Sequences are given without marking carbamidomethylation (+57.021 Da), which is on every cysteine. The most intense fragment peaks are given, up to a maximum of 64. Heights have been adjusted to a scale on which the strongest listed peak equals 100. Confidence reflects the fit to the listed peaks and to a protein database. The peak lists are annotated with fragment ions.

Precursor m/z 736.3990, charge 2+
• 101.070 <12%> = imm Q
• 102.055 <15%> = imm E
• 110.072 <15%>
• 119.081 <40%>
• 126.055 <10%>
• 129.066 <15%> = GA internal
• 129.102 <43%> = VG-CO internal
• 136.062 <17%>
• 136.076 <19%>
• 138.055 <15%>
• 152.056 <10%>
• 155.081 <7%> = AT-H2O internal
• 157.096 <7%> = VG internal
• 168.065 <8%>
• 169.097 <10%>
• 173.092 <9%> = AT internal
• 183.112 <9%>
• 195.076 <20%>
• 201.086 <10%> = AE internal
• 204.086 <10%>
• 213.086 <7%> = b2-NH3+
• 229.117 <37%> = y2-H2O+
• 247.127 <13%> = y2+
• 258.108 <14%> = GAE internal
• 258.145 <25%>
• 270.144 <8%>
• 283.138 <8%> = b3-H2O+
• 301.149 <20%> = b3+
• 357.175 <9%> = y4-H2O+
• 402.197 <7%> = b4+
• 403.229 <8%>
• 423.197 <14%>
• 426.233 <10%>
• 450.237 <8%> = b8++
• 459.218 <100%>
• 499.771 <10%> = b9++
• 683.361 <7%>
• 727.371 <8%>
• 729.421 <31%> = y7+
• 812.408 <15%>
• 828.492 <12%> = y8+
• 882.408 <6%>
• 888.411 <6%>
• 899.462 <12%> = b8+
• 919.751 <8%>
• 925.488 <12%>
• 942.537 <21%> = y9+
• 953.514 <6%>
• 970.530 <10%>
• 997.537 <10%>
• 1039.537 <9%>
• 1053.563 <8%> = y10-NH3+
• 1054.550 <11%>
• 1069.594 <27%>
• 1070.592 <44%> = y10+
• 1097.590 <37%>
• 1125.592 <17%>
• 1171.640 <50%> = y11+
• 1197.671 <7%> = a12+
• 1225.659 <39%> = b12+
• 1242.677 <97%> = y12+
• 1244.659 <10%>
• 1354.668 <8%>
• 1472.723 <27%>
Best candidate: TQATQNVRVVGAEV
ID confidence: firm, 99%
Runners-up: none found
Elemental formula: C61H106N20O22
Precursor mass error: +3.0 ppm
Order not fixed by the main ion series: T1-Q2, V10-A12, E13-V14
Probable co-eluting peptide: SSLM(+15.99)NLEEKPAPAA (2+), giving y3+ 258.145, y5+ 426.233, y8+ 812.408, y10+ 1039.537

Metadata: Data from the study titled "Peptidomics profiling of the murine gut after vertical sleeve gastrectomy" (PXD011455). Material from Mus musculus was analysed. Recorded for this sample: extract: 80% acetonitrile supernatant, HLB solid phase extraction, reduced and alkylated peptides. No protease was added before measurement. The mass spectrometer used for acquisition was Q Exactive.